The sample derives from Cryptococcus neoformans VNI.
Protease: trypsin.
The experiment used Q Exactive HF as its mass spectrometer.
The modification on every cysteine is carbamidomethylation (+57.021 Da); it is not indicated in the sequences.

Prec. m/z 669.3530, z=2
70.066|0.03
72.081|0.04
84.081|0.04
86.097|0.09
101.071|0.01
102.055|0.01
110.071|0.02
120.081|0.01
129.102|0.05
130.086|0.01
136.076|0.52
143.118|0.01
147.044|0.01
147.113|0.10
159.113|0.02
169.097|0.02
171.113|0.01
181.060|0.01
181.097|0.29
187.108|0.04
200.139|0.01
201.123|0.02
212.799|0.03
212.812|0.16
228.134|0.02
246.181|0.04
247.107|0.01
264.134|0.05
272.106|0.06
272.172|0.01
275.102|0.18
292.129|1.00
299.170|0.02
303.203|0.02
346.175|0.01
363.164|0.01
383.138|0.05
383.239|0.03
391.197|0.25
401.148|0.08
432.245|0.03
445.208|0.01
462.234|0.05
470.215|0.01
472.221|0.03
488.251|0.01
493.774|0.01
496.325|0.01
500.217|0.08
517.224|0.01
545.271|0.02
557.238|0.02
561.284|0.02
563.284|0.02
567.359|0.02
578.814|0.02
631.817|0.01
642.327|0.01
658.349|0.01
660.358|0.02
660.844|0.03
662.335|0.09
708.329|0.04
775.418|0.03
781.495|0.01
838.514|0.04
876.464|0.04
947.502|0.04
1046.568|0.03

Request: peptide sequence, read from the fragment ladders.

The neutral mass calculated from the precursor m/z 669.3530 and charge 2+ is 1336.691 Da.

y series, reading in from the C-terminus, initial value water plus a proton (19.018):
y1 147.113: +128.095 = K
y2 246.181: +99.068 = V
y3 303.203: +57.022 = G
y4 432.245: +129.042 = E
y5 561.284: +129.039 = E
y6 662.335: +101.051 = T
y7 775.418: +113.083 = L/I
y8 876.464: +101.046 = T
y9 947.502: +71.038 = A
y10 1046.568: +99.066 = V
Between the last y ion and the whole peptide (MH+): 291.13 = a gap that fits Q + Y (order open)

The b-ion series, read from the N-terminus, with a start of 1.007 (one proton):
b2 292.129: +291.122 = a gap that fits Q + Y (order open)
b3 391.197: +99.068 = V
b4 462.234: +71.037 = A
b5 563.284: +101.050 = T

What the steps support is (291.122 Da)VATLTEEGVK; they leave the rest open. I and L are not distinguished.

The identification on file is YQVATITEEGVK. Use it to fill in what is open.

291.122 Da is YQ, whose residues add up to 291.122.
The whole peptide comes to 1336.687 Da, against 1336.691 measured.

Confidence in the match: 99%
Peak labels: 147.113 -> y1 | 246.181 -> y2 | 303.203 -> y3 | 432.245 -> y4 | 561.284 -> y5 | 662.335 -> y6 | 775.418 -> y7 | 876.464 -> y8 | 947.502 -> y9 | 1046.568 -> y10 | 292.129 -> b2 | 391.197 -> b3 | 462.234 -> b4 | 563.284 -> b5 | 129.102 -> y1-H2O | 130.086 -> y1-NH3 | 578.814 -> y11-H2O^2+ | 275.102 -> b2-NH3 | 445.208 -> b4-NH3 | 545.271 -> b5-H2O | 658.349 -> b6-H2O | 264.134 -> a2 | 143.118 -> int(VA-CO) | 171.113 -> int(VA) | 200.139 -> int(QV-CO) | 228.134 -> int(QV) | 299.170 -> int(QVA) | 72.081 -> immonium V | 84.081 -> immonium K-NH3 | 86.097 -> immonium L/I | 101.071 -> immonium Q | 102.055 -> immonium E | 136.076 -> immonium Y